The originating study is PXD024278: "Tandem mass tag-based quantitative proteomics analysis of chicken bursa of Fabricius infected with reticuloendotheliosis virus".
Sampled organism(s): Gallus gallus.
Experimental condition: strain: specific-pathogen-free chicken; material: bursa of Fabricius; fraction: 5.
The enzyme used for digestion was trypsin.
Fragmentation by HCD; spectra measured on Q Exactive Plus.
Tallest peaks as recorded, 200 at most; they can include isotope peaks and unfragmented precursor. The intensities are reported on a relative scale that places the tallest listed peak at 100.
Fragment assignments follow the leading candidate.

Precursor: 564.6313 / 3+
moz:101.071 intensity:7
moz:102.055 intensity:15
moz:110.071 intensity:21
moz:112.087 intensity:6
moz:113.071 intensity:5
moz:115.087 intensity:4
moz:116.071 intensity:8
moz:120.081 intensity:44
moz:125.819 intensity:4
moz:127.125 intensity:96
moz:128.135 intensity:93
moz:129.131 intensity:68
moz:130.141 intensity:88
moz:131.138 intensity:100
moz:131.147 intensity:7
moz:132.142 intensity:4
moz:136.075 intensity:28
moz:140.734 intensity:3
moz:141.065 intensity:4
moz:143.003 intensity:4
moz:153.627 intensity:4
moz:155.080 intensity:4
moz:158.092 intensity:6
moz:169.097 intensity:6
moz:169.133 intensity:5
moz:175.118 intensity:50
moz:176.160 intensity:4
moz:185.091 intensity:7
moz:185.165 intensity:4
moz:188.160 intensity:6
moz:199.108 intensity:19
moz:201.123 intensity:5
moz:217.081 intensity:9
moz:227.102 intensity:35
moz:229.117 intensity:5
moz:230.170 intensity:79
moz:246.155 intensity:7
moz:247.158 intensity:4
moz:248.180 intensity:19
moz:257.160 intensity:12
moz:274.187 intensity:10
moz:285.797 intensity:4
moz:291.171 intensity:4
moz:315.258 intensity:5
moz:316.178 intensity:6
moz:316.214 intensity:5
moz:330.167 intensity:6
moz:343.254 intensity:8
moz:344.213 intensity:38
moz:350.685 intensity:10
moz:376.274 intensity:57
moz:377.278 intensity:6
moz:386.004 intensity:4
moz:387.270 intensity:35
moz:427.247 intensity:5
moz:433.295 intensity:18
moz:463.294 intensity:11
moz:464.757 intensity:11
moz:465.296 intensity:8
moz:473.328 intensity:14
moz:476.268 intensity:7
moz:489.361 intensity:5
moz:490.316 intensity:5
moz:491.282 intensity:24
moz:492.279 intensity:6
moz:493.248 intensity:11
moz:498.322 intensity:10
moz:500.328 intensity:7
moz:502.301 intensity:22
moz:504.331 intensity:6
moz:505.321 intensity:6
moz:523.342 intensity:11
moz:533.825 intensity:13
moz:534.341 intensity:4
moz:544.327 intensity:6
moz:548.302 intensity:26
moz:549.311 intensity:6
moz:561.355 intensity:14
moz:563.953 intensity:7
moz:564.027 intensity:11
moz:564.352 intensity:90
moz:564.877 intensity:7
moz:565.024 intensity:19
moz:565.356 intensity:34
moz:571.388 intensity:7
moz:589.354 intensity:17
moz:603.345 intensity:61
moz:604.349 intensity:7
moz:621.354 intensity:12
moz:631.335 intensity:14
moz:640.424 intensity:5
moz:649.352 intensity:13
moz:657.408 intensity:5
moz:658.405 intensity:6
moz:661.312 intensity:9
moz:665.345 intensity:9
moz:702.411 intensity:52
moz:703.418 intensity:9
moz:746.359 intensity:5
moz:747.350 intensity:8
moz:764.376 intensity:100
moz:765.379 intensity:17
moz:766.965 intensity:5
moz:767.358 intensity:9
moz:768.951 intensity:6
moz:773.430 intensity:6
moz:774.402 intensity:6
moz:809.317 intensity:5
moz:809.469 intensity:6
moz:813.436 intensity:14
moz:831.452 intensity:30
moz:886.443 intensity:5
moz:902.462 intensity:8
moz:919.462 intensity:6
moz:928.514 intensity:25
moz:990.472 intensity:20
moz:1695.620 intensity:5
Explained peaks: 175.118 -> y1 +R, 274.187 -> y2 +V, 387.270 -> y3 +L, 502.301 -> y4 +D, 603.345 -> y5 +T, 702.411 -> y6 +V, 831.452 -> y7 +E, 928.514 -> y8 +P, 464.757 -> y8^2, 344.213 -> b1 +(+229.16)-N, 491.282 -> b2 +F, 548.302 -> b3 +G, 649.352 -> b4 +T, 764.376 -> b5 +D, 990.472 -> b7 +PE, 158.092 -> y1-NH3, 257.160 -> y2-NH3, 813.436 -> y7-H2O, 631.335 -> b4-H2O, 746.359 -> b5-H2O, 747.350 -> b5-NH3, 316.214 -> a1, 621.354 -> a4, 199.108 -> internal PE-CO, 201.123 -> internal VT, 217.081 -> internal TD, 227.102 -> internal PE, 229.117 -> internal EV, 330.167 -> internal EVT, 102.055 -> immonium E, 112.087 -> immonium R-NH3, 120.081 -> immonium F, 230.170 -> cleaved tag, 127.125 -> reporter ion, 128.135 -> reporter ion, 129.131 -> reporter ion, 130.141 -> reporter ion, 131.138 -> reporter ion, 131.147 -> reporter ion, 132.142 -> reporter ion 13C, 604.349 -> y5 13C, 703.418 -> y6 13C, 765.379 -> b5 13C
Match: (+229.16)-NFGTDPEVTDLVR
Confidence: 0.99
Theoretical neutral mass: 1690.8729 Da
Matched intensity: 64%
Cleavages seen: 12 of 12
Organism: Gallus gallus
Observed mass: 1690.872 Da
Order not fixed by the main ion series: none